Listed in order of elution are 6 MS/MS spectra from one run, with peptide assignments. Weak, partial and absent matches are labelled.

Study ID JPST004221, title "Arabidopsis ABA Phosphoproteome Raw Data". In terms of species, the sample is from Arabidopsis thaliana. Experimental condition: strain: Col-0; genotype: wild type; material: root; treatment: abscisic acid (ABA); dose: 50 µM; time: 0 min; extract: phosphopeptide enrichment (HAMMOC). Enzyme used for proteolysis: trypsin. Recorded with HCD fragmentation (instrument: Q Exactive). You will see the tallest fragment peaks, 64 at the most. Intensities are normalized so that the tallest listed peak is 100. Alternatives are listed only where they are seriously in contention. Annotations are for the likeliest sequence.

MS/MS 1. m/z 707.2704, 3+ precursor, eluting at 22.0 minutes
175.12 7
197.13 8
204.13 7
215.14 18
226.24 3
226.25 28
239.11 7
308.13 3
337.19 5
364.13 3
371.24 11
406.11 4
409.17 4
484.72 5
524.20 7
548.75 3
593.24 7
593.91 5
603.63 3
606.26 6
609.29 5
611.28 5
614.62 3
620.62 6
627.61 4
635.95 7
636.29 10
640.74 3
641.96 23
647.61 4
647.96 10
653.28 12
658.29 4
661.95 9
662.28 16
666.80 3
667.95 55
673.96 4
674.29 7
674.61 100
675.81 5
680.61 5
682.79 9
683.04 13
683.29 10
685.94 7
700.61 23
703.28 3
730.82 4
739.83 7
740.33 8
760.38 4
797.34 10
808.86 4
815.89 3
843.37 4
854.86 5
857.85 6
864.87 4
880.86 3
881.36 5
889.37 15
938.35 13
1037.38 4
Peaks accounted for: 175.12 y1 +R; 371.24 y3 +PV; 640.74 y10²⁺; 857.85 y14²⁺; 239.11 b2 +HT; 406.11 b3 +S(+79.97); 364.13 b6²⁺ +PSH; 484.72 b8²⁺ +IK; 548.75 b9²⁺ +Q; 606.26 b10²⁺ +D; 808.86 y14-H3PO4²⁺; 308.13 b3-H3PO4; 674.61 p-H3PO4³⁺; 685.94 p-CH4SO³⁺
Top candidate: HTS(+79.97)PSHIKQDGS(+79.97)M(+15.99)S(+79.97)PVR
Estimated probability: 65%

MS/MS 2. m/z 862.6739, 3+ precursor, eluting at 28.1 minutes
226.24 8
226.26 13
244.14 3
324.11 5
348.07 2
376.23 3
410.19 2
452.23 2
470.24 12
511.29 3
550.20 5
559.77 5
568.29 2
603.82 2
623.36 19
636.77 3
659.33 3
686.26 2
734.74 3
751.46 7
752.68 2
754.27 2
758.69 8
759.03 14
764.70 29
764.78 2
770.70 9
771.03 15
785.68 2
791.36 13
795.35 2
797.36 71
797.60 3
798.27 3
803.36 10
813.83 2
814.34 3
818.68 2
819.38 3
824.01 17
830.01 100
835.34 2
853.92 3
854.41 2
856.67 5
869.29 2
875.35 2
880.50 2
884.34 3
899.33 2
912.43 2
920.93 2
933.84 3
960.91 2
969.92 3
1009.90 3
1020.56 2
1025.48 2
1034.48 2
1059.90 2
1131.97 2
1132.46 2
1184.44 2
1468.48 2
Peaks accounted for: 623.36 y5; 751.46 y6 +K; 376.23 y6²⁺; 880.50 y7 +E; 559.77 y9²⁺ +S(+79.97)A; 244.14 b2 +RS; 470.24 b4 +PE; 819.38 b7 +PHD; 410.19 b7²⁺; 1468.48 b12; 734.74 b12²⁺; 1020.56 y9-H3PO4; 568.29 y10-H3PO4²⁺; 603.82 y11-H3PO4²⁺; 835.34 y14-H3PO4²⁺; 1009.90 y17-H3PO4²⁺; 452.23 b4-H2O; 1184.44 b10-H3PO4; 869.29 b15-H3PO4²⁺; 830.01 p-H3PO4³⁺; 856.67 p-H2O³⁺
Top candidate: RSPEPHDS(+79.97)S(+79.97)EADS(+79.97)AEKPTHIR
Estimated probability: 35%
Not ruled out: RS(+79.97)PEPHDS(+79.97)SEADS(+79.97)AEKPTHIR (confidence 30%); RS(+79.97)PEPHDSS(+79.97)EADS(+79.97)AEKPTHIR (confidence 25%)
The fragments leave the site open.

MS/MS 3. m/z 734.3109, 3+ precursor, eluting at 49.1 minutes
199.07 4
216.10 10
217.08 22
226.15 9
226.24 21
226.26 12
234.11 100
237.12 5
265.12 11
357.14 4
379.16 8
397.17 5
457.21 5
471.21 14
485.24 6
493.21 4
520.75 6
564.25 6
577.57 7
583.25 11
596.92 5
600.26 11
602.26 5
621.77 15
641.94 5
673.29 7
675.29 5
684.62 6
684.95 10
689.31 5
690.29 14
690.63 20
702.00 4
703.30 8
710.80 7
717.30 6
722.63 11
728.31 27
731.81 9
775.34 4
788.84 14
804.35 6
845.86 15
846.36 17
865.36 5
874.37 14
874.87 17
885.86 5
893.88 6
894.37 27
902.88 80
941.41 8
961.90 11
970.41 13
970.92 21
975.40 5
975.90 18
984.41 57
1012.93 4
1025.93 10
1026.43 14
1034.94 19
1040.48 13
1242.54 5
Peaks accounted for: 234.11 y2 +TN; 397.17 y3 +Y; 226.15 b2 +KP; 485.24 b5 +GSD; 600.26 b6 +N(+0.98); 804.35 b8 +GF; 941.41 b9 +H; 471.21 b9²⁺; 1040.48 b10 +V; 520.75 b10²⁺; 564.25 b11²⁺ +S; 1242.54 b12 +D; 621.77 b12²⁺; 703.30 b13²⁺ +Y; 731.81 b14²⁺ +G; 788.84 b15²⁺ +N; 845.86 b16²⁺ +N; 874.37 b17²⁺ +G; 902.88 b18²⁺ +G; 984.41 b19²⁺ +Y; 1034.94 b20²⁺ +T; 216.10 y2-H2O; 217.08 y2-NH3; 379.16 y3-H2O; 493.21 y5-H2O; 690.29 y13-H2O²⁺; 865.36 b17-H2O²⁺; 893.88 b18-H2O²⁺; 894.37 b18-NH3²⁺; 975.40 b19-H2O²⁺; 975.90 b19-NH3²⁺; 1025.93 b20-H2O²⁺; 1026.43 b20-NH3²⁺; 728.31 p-H2O³⁺; 237.12 internal YT-CO; 265.12 internal YT; 357.14 internal PGSD; 846.36 b16²⁺ M+1; 874.87 b17²⁺ M+1
Top candidate: KPGSDN(+0.98)GFHVSDYGNNGGYTN
Estimated probability: 98%
Modifications: deamidation on N6
Molecular formula: C93H129N27O36
Theoretical neutral mass: 2199.9094 Da
Backbone bonds with an ion: 16 of 20

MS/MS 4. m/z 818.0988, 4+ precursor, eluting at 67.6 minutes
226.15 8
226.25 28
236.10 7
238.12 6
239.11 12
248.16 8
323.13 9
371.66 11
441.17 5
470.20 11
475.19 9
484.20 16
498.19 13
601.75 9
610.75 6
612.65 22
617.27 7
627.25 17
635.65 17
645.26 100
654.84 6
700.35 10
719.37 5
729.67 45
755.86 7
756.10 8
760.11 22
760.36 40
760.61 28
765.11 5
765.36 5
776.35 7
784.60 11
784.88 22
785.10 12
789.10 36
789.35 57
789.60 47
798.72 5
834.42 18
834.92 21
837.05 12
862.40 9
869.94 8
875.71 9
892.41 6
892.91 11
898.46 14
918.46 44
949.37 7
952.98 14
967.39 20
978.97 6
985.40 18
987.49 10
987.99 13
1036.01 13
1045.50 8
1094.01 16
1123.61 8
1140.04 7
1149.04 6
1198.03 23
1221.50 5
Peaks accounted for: 248.16 y2 +TK; 700.35 y6; 898.46 y8 +PT; 1123.61 y10 +PK; 654.84 y12²⁺ +GQ; 719.37 y13²⁺ +E; 784.88 y14²⁺ +M; 834.42 y15²⁺ +V; 869.94 y16²⁺ +A; 918.46 y17²⁺ +P; 612.65 y17³⁺; 1094.01 y20²⁺ +PSS(+79.97); 729.67 y20³⁺; 875.71 y24³⁺; 239.11 b2 +HT; 441.17 b4 +SN(+0.98); 498.19 b5 +G; 645.26 b6 +F; 323.13 b6²⁺; 371.66 b7²⁺ +P; 952.98 y18-H3PO4²⁺; 627.25 b6-H2O; 985.40 b10-H3PO4; 470.20 a5; 617.27 a6; 226.15 internal PK; 834.92 y15²⁺ M+1
Top candidate: HTSN(+0.98)GFPS(+79.97)SSPSS(+79.97)PAVMEGQPKPTPPEETK
Estimated probability: 90%
Modifications: deamidation on N4, phosphorylation on S8 and phosphorylation on S13
Molecular formula: C133H207N35O55P2S
Theoretical neutral mass: 3268.3673 Da
Backbone bonds with an ion: 16 of 29

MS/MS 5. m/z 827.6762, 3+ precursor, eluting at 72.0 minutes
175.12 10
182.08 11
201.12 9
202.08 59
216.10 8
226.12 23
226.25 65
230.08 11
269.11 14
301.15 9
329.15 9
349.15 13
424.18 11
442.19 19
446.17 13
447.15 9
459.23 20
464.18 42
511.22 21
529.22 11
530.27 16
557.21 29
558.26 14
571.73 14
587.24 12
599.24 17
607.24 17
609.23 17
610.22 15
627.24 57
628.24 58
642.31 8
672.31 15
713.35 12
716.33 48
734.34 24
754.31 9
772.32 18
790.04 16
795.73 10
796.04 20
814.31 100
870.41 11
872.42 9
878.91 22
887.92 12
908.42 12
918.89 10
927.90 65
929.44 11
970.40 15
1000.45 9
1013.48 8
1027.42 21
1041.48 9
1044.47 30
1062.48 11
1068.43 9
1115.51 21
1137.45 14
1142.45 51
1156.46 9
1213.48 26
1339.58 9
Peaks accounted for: 175.12 y1 +R; 557.21 y5; 628.24 y6 +A; 814.31 y8 +GE; 970.40 y10 +GV; 1027.42 y11 +G; 1142.45 y12 +N(+0.98); 571.73 y12²⁺; 1213.48 y13 +A; 607.24 y13²⁺; 927.90 y19²⁺; 202.08 b2 +SN; 349.15 b3 +F; 464.18 b4 +D; 627.24 b5 +Y; 1068.43 b9; 1339.58 b12 +SLA; 459.23 y5-H3PO4; 530.27 y6-H3PO4; 716.33 y8-H3PO4; 872.42 y10-H3PO4; 929.44 y11-H3PO4; 1044.47 y12-H3PO4; 1115.51 y13-H3PO4; 558.26 y13-H3PO4²⁺; 878.91 y19-H3PO4²⁺; 918.89 y19-H2O²⁺; 446.17 b4-H2O; 447.15 b4-NH3; 609.23 b5-H2O; 610.22 b5-NH3; 1137.45 b10-H2O; 599.24 a5; 201.12 internal SL; 216.10 internal QS; 226.12 internal PQ; 230.08 internal N(+0.98)GG; 329.15 internal N(+0.98)GGV; 442.19 internal PQSE; 529.22 internal PQSES; 642.31 internal PQSESL
Top candidate: SNFDYPQSESLAN(+0.98)GGVGEAGGT(+79.97)SR
Estimated probability: 90%
Modifications: deamidation on N13 and phosphorylation on T22
Molecular formula: C99H150N29O44P
Theoretical neutral mass: 2480.0129 Da
Backbone bonds with an ion: 13 of 23

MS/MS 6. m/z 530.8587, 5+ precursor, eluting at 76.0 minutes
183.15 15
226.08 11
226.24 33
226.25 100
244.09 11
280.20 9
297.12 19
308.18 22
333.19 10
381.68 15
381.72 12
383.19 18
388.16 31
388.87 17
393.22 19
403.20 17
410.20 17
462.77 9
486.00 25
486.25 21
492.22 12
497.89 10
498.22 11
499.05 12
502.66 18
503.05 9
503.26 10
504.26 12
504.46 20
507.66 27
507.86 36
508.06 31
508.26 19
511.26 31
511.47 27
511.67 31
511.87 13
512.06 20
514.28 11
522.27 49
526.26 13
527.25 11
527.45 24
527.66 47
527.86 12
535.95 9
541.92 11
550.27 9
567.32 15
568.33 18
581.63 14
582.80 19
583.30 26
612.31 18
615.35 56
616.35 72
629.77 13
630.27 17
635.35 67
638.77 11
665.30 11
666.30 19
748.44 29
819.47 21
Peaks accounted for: 403.20 y3 +NNR; 550.27 y4 +F; 514.28 y8²⁺; 582.80 y9²⁺ +H; 388.87 y9³⁺; 535.95 y14³⁺; 581.63 y15³⁺ +H; 638.77 b12²⁺; 541.92 b15³⁺ +PIH; 612.31 b6-H3PO4; 629.77 b12-H2O²⁺; 511.26 p-H3PO4⁵⁺; 527.25 p-H2O⁵⁺; 527.45 p-NH3⁵⁺; 511.47 p-H3PO4⁵⁺ M+1; 511.67 p-H3PO4⁵⁺ M+2; 511.87 p-H3PO4⁵⁺ M+3; 527.66 p-NH3⁵⁺ M+1; 527.86 p-NH3⁵⁺ M+2; 583.30 y9²⁺ M+1; 630.27 b12-H2O²⁺ M+1
Top candidate: S(+79.97)SRPTTPTHGSSPIHLLHNFNNR
Estimated probability: 20%
Not ruled out: SS(+79.97)RPTTPTHGSSPIHLLHNFNNR (confidence 10%); SSRPTT(+79.97)PTHGSSPIHLLHNFNNR (confidence 10%); SSRPT(+79.97)TPTHGSSPIHLLHNFNNR (confidence 5%)
The fragments leave the site open.